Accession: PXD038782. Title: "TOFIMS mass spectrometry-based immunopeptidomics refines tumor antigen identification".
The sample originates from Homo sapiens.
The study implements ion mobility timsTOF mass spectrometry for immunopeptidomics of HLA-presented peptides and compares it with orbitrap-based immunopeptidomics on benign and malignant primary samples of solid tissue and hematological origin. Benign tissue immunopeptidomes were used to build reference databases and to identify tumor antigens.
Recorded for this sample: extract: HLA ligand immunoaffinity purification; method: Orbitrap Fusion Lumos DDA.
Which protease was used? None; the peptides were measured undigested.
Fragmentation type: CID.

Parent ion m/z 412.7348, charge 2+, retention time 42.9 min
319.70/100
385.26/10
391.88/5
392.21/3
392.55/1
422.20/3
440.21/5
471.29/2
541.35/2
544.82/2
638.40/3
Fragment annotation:
y3 +PRI 385.26
y5 +GV 541.35
y6 +P 638.40
y6²⁺ 319.70
b5 440.21
b5-H2O 422.20
Sequences that fit:
#1 DAPGVPRI | 55%
#2 DAPGVPLR | 35%
Measured neutral mass: 823.455 Da